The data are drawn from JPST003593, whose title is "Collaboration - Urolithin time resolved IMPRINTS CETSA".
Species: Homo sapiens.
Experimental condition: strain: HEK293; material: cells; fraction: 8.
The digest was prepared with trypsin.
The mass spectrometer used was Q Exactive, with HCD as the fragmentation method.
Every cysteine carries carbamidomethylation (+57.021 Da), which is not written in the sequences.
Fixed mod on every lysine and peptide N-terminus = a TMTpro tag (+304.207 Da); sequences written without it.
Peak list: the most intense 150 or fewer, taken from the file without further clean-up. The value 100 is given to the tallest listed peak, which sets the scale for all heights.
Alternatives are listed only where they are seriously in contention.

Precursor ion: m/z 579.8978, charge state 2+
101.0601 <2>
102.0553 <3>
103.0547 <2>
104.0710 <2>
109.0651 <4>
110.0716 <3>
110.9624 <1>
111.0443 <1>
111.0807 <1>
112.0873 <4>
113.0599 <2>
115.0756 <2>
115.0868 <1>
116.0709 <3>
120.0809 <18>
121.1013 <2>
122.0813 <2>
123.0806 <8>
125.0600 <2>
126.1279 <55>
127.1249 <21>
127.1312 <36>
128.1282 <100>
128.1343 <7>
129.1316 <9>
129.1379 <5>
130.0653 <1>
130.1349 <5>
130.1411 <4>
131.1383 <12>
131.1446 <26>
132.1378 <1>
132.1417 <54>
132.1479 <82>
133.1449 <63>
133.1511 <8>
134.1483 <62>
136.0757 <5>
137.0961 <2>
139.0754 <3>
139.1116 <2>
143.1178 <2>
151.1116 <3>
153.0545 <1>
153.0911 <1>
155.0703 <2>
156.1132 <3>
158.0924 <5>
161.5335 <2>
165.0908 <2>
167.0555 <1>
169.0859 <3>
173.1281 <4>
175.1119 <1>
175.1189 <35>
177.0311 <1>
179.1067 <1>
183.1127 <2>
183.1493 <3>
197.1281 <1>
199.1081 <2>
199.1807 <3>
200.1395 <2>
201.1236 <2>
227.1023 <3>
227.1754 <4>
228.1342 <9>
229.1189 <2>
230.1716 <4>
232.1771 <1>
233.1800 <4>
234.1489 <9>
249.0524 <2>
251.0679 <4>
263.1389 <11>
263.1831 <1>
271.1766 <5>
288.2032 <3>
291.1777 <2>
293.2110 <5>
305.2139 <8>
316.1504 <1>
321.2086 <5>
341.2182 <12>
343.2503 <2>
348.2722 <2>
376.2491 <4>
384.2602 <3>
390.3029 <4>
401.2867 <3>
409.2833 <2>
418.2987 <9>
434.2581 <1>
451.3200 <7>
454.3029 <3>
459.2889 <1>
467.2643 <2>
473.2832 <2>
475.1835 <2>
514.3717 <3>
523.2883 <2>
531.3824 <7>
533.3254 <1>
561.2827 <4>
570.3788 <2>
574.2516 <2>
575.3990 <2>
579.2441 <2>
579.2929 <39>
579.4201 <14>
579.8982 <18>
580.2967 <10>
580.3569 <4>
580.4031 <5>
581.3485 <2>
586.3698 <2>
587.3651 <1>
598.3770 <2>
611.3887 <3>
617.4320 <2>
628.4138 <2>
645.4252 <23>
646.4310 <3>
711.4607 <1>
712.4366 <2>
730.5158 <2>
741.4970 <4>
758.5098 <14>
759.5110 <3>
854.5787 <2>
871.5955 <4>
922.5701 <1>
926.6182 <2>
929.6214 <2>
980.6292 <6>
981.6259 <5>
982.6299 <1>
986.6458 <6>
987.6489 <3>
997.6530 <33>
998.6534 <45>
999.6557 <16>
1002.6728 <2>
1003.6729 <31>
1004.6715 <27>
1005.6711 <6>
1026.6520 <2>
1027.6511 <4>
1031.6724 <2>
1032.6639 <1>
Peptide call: LLNILIR
Estimated probability: 0.50
Runners-up: LNLILIR (0.10); LNLLLLR (0.10)
Neutral mass: 1157.781 Da
Ion assignments, taking the likeliest candidate: y1+ (175.1189), y2+ (288.2032), y3+ (401.2867), y4+ (514.3717), y5+ (628.4138), y6+ (741.4970), b1+ (418.2987), b2+ (531.3824), b3+ (645.4252), b4+ (758.5098), b5+ (871.5955), y1-NH3+ (158.0924), y2-NH3+ (271.1766), y3-NH3+ (384.2602), y5-NH3+ (611.3887), a1+ (390.3029), a3+ (617.4320), a4+ (730.5158), precursor++ (579.8982), int LNI (341.2182), int LNIL (454.3029), immonium R-NH3 (112.0873), whole tag (305.2139), reporter (126.1279), reporter (127.1249), reporter (127.1312), reporter (128.1282), reporter (128.1343), reporter (129.1316), reporter (129.1379), reporter (130.1349), reporter (130.1411), reporter (131.1383), reporter (131.1446), reporter (132.1378), reporter (132.1417), reporter (132.1479), reporter (133.1449), reporter (133.1511), reporter (134.1483), precursor++ isotope (580.4031), b3+ isotope (646.4310), b4+ isotope (759.5110)